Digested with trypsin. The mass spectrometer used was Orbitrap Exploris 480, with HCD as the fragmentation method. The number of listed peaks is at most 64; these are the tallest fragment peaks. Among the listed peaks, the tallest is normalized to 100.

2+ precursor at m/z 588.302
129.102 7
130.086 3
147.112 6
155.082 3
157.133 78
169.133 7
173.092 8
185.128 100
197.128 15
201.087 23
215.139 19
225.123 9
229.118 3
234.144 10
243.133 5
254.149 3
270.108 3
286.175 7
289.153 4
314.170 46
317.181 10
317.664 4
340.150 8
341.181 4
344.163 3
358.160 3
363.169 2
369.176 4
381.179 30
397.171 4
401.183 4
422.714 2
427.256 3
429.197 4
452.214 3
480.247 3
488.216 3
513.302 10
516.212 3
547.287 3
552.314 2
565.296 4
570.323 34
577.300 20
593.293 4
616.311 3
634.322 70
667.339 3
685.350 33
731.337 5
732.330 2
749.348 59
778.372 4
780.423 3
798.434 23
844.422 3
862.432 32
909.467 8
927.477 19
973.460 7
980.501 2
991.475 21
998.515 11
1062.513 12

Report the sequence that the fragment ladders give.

Precursor: m/z 588.302; charge: 2+; neutral mass: 1174.589 Da.

The y-ion series, read from the C-terminus, with a start of 19.018 (water plus a proton):
y1 147.112: +128.094 = K
y2 234.144: +87.032 = S
y3 381.179: +147.035 = M(+15.99)
y4 480.247: +99.068 = V
y5 577.300: +97.053 = P
y6 634.322: +57.022 = G
y7 749.348: +115.026 = D
y8 862.432: +113.084 = L/I
y9 991.475: +129.043 = E
y10 1062.513: +71.038 = A
From the end of the y ladder to the whole peptide (MH+): 113.08 = L/I

b ions, from the N-terminus, starting at a proton (1.007):
b2 185.128: +184.121 = maybe A + L/I; order not shown
b3 314.170: +129.042 = E
b4 427.256: +113.086 = L/I

The matched peptide is LAELDGPVM[+15.9949]SK, calculated mass 1174.590 Da. The mass differences alone cannot distinguish L from I.

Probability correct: 99%
Assignments:
  129.102 y1-H2O
  130.086 y1-NH3
  147.112 y1
  155.082 internal GP
  157.133 a2
  169.133 internal PV-CO
  173.092 internal AE-CO
  185.128 b2
  197.128 internal PV
  201.087 internal AE
  215.139 internal EL-CO
  225.123 internal EL-H2O
  229.118 internal LD
  234.144 y2
  243.133 internal EL
  254.149 internal GPV
  270.108 internal DGP
  286.175 a3
  289.153 y5++
  314.170 b3
  317.181 y3-CH4SO
  317.664 y6++
  340.150 internal ELD-H2O
  344.163 internal PVM[+15.9949]
  358.160 internal ELD
  363.169 y3-H2O
  369.176 internal DGPV
  381.179 y3
  401.183 internal GPVM[+15.9949]
  422.714 y8-H2O++
  427.256 b4
  429.197 internal AELD
  480.247 y4
  513.302 y5-CH4SO
  570.323 y6-CH4SO
  577.300 y5
  616.311 y6-H2O
  634.322 y6
  685.350 y7-CH4SO
  731.337 y7-H2O
  749.348 y7
  798.434 y8-CH4SO
  844.422 y8-H2O
  862.432 y8
  927.477 y9-CH4SO
  973.460 y9-H2O
  991.475 y9
  998.515 y10-CH4SO
  1062.513 y10